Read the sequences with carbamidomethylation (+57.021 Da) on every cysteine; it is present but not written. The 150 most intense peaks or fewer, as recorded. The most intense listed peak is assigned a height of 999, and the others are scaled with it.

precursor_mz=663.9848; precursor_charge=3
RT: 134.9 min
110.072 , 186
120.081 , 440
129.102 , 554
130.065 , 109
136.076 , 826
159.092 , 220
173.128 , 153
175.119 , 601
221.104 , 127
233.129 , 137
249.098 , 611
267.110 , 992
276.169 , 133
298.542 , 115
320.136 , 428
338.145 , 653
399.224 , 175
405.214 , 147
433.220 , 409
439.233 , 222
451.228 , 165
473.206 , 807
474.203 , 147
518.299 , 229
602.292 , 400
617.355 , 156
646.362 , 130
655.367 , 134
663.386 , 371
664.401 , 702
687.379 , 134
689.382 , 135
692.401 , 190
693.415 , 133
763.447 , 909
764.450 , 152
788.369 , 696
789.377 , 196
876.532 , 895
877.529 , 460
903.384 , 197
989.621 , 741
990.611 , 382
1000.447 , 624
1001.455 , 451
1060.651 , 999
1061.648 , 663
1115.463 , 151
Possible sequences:
1. FKELPPYDPDWYYTR (99%)
Molecular formula: C97H128N20O26
Monoisotopic mass: 1988.9309 Da
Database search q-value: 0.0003
Observed mass: 1988.933 Da
Marked peaks: 175.119 y1+; 439.233 y3+; 602.292 y4+; 788.369 y5+; 903.384 y6+; 1000.447 y7+; 1115.463 y8+; 276.169 b2+; 405.214 b3+; 518.299 b4+; 120.081 imm. F; 136.076 imm. Y; 159.092 imm. W; 789.377 y5+ 13C; 1001.455 y7+ 13C

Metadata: Protein digestion was performed with trypsin. What were the spectra measured on? Q Exactive.